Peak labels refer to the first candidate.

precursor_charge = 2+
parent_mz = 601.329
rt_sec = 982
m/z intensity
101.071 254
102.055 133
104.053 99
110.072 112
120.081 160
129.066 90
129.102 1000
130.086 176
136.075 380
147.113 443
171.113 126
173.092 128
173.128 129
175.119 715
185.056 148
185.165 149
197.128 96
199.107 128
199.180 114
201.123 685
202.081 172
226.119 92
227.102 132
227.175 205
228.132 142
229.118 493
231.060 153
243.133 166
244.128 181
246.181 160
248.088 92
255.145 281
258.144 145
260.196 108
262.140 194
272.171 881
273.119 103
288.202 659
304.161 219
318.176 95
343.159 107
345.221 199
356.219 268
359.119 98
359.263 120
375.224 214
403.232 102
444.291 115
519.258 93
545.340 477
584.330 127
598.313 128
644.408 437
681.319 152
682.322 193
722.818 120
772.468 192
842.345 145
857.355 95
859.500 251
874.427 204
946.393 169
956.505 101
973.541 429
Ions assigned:
101.071	Imm-Q
102.055	Imm-E
175.119	y1
201.123	a2
229.118	b2
343.159	b3
345.221	y3
444.291	y4
545.340	y5
644.408	y6
772.468	y7
859.500	y8
973.541	y9
Matches: {"VENSQVTVAVR": "confident"}
Calculated mass: 1200.6463 Da
Matched intensity: 31%
From protein: Kinesin-like protein KIF14 (KIF14, Q15058)
Organism: Homo sapiens
Measured neutral mass: 1200.643 Da
Stretches of unproven order: V1-E2, A9-V10

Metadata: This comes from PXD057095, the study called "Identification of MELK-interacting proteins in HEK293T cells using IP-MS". Sample origin: Homo sapiens. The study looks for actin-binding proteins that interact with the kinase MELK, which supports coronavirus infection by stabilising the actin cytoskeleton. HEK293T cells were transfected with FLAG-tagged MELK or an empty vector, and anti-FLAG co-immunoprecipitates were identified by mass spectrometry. Sample details: strain: HEK293T; material: cell lysate; extract: anti-FLAG immunoprecipitate, 3×FLAG peptide eluate; time: 48 h after transfection. The protease used was trypsin. Precursors were fragmented using HCD; instrument: Q Exactive HF.